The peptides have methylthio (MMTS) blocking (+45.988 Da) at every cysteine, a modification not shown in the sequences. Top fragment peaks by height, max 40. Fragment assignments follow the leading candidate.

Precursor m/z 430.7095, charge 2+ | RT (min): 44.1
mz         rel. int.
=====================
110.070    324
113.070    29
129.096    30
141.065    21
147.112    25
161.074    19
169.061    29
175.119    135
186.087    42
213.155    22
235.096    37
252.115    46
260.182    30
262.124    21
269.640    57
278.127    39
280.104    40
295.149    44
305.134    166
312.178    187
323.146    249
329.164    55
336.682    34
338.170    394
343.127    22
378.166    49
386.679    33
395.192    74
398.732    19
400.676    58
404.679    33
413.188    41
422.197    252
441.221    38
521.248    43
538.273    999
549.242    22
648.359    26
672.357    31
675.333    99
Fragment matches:
175.119,y1 +R
312.178,y2 +H
441.221,y3 +E
538.273,y4 +P
269.640,y4++
675.333,y5 +H
338.170,y5++
395.192,y6++ +N
186.087,b2 +AN
323.146,b3 +H
549.242,b5 +PE
521.248,y4-NH3
329.164,y5-H2O++
386.679,y6-NH3++
169.061,b2-NH3
305.134,b3-H2O
295.149,a3
422.197,precursor-NH3++
110.070,immonium H
Potential peptides:
#1 ANHPEHR - 0.99
Elemental formula: C35H53N15O11
Theoretical neutral mass: 859.4049 Da
Intensity explained: 83%
Protein: GLOBIN domain-containing protein (HPBE_LOCUS21819, A0A183GH14)
Position in protein: 59-65
Organism: Heligmosomoides polygyrus
Precursor neutral mass: 859.404 Da

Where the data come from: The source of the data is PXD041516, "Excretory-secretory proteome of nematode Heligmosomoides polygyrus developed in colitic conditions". The sample analysed here came from Heligmosomoides polygyrus bakeri. Sample details: material: excretory-secretory products; time: L4 stage (6 days post infection). enzyme=trypsin. Acquisition instrument: LTQ Orbitrap Elite.